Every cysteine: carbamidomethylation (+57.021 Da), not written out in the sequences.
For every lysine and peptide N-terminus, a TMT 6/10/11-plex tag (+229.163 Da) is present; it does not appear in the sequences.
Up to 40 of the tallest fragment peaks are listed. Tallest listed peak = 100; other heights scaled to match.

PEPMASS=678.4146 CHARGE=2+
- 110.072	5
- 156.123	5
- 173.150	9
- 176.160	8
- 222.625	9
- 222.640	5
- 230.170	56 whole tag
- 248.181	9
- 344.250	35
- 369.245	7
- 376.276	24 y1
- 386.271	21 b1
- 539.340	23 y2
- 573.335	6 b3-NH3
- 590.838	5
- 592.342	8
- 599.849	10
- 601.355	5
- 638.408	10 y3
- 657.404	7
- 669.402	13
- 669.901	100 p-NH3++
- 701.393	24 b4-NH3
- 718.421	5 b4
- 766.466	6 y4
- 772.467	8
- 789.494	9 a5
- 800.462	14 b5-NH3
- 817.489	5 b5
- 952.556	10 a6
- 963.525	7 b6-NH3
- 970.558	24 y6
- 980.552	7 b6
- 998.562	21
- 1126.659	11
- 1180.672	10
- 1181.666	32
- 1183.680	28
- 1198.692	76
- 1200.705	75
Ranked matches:
1. RGFQVYK 99%
Modifications: only the fixed ones | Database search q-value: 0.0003 | Source protein: Cytochrome c1, heme protein, mitochondrial (Cyc1, Q9D0M3) | Taxon: Mus musculus | Order taken from the database: G2-F3

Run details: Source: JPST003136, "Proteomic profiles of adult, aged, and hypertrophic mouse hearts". Species: Mus musculus. Conditions of this sample: strain: C57BL/6J; material: heart left ventricle. Digest: trypsin. MS instrument: Q Exactive | fragmentation: HCD.